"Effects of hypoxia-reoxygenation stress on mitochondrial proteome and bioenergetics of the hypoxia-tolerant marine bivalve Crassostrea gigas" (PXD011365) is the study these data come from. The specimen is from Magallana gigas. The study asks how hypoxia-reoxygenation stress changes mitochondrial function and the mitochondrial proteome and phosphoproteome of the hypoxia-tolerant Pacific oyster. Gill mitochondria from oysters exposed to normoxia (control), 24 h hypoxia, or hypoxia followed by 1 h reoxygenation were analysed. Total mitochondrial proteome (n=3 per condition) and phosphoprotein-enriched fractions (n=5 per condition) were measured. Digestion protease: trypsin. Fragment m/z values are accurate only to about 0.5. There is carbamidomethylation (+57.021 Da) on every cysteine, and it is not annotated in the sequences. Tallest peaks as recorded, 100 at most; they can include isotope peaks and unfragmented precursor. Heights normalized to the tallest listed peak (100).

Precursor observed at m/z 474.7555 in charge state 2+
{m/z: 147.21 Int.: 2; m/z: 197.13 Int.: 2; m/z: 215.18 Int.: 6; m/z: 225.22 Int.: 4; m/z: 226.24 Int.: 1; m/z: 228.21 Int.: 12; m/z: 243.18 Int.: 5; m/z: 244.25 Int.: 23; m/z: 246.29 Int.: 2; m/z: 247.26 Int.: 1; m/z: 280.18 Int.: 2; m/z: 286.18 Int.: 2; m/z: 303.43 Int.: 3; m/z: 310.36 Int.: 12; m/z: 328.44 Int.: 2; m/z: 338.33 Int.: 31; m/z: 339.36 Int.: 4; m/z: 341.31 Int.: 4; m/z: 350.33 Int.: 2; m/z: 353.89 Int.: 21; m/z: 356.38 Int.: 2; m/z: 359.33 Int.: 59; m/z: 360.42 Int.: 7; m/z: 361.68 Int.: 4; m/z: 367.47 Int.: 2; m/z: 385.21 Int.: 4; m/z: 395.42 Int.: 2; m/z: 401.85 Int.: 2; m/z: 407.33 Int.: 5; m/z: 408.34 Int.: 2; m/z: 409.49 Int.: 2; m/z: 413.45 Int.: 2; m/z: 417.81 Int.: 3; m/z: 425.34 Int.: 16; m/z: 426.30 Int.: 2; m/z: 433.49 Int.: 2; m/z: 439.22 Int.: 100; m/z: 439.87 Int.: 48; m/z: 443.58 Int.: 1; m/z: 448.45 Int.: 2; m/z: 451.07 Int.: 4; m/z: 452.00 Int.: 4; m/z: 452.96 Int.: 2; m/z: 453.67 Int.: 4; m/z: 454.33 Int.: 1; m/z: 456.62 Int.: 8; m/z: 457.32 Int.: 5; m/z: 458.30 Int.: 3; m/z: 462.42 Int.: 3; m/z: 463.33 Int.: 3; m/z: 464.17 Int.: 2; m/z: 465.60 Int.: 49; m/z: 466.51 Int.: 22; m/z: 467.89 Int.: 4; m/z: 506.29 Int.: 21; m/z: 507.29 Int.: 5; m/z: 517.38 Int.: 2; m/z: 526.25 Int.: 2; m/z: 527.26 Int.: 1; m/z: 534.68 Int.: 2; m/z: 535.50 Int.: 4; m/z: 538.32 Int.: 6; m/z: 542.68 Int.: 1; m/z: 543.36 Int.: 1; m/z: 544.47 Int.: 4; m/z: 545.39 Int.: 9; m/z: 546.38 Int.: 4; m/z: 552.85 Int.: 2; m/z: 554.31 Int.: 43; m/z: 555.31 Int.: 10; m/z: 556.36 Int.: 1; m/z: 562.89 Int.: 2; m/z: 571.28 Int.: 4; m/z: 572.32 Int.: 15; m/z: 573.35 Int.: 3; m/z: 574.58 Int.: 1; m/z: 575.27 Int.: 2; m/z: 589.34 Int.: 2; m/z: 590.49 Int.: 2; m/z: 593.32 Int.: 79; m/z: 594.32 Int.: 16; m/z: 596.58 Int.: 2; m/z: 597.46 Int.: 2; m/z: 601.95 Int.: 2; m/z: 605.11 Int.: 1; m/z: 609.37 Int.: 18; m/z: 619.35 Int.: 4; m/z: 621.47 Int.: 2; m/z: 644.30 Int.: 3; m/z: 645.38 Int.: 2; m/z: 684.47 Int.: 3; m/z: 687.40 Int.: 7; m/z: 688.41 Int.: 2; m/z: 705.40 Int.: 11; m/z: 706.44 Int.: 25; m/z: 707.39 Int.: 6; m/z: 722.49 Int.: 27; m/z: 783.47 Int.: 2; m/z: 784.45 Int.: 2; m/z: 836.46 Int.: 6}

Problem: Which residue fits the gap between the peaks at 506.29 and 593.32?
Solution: The residue mass of serine (S) is 87.03, which matches the gap of 87.03.

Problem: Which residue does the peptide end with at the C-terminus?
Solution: It is lysine (K).

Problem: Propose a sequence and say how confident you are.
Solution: EIISFDPK, almost certain

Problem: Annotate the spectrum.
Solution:
- 593.32: y5
- 359.33: y3
- 465.60: precursor-H2O 2+
- 338.33: b3-H2O
- 706.44: y6
- 244.25: y2
- 353.89: y6 2+
- 506.29: y4
- 425.34: b4-H2O
- 594.32: y5 isotope
- 572.32: b5-H2O
- 705.40: b6
- 687.40: b6-H2O
- 360.42: y3 isotope
- 707.39: y6 isotope
- 215.18: a2
- 507.29: y4 isotope
- 243.18: b2
- 341.31: y3-H2O
- 225.22: b2-H2O
- 573.35: b5-H2O isotope
- 356.38: b3
- 426.30: b4-H2O isotope

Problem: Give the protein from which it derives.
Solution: Heat shock 70 kDa protein 12A (CGI_10027546, K1QGM4), residues 324 to 331; number of other genes with the same peptide: 1.